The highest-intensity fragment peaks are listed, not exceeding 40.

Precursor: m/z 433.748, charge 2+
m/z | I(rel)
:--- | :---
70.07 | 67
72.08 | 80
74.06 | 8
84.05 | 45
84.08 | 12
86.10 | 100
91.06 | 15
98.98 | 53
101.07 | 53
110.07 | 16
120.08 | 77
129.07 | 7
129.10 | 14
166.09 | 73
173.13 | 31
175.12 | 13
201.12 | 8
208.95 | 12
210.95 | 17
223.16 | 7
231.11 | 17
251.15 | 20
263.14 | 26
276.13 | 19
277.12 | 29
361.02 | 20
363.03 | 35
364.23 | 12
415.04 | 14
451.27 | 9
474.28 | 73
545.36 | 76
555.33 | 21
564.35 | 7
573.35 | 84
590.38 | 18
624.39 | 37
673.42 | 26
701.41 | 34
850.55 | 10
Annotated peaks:
ion	m/z
y1 +F	166.09
b4	474.28
b5 +V	573.35
b6 +Q	701.41
y2-H2O	276.13
y2-NH3	277.12
a5	545.36
a6	673.42
immonium V	72.08
immonium Q-NH3	84.05
immonium L/I	86.10
immonium Q	101.07
immonium F	120.08
First choice: RLFGVQF (probable, 85%); or another sequence or form (outside chance, 15%)
Formula: C42H63N11O9
Share of listed intensity explained: 59%
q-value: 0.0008
Protein match: 3'-5' ssDNA/RNA exonuclease TatD (tatD, A0ABD0BMK0)
Residues: 258-264
Species: Enterobacter cloacae
Measured neutral mass: 865.481 Da
Residues the ladder does not order: R1-G4

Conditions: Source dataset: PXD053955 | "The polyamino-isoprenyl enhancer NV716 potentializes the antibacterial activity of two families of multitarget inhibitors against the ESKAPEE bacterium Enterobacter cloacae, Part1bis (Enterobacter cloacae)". Biological source: Enterobacter cloacae. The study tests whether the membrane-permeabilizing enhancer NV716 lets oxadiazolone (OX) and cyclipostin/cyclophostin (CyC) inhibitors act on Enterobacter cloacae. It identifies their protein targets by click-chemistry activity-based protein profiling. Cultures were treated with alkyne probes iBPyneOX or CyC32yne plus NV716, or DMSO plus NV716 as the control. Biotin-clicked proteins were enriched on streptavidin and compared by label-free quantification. The sample: strain: ATCC 23355; material: cell lysate; extract: streptavidin enrichment of click-labelled proteins. The enzyme used for digestion was trypsin. Instrument | Q Exactive Plus. Where isotope peaks gave a fragment's charge, it was converted to its singly charged m/z.